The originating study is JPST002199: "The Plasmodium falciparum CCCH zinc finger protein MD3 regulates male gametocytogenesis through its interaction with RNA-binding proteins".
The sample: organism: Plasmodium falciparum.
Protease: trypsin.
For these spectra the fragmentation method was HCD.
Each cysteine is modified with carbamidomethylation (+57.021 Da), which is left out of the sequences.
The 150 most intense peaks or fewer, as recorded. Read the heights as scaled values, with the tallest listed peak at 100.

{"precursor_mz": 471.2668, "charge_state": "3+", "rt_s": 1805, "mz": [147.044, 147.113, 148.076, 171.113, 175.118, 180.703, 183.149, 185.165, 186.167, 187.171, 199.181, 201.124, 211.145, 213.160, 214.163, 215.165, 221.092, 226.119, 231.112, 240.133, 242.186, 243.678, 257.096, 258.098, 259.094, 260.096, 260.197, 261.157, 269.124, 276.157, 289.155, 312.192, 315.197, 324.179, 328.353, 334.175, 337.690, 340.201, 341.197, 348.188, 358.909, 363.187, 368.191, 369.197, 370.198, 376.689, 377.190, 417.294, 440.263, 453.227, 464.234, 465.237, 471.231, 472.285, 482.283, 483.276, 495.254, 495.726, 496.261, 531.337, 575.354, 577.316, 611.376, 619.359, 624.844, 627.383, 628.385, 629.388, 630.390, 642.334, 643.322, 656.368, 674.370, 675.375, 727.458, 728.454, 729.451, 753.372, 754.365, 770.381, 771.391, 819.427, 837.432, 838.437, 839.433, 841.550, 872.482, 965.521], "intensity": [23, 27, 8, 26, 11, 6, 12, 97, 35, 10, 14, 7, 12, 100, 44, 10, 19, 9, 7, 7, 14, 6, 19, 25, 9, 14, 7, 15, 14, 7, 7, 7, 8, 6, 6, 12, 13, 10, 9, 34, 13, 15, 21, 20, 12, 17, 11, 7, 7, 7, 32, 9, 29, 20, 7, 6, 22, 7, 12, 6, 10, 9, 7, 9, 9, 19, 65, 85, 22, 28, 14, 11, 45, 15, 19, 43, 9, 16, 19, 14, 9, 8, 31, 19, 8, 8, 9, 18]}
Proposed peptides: {"YGLIKYPLTSEK": "confident"}
Chemical formula: C67H106N14O19; Error: +1.9 ppm; Explained intensity: 20%; Cleavages seen: 10 of 11
Explained peaks:
147.113: y1
221.092: b2
276.157: y2
312.192: int. PLT
334.175: b3
337.690: y6^2+
363.187: y3
464.234: y4
465.237: y4 isotope
575.354: b5
577.316: y5
656.368: y6-H2O
674.370: y6
675.375: y6 isotope
819.427: y7-H2O
837.432: y7
838.437: y7 isotope
839.433: y7 2nd isotope
965.521: y8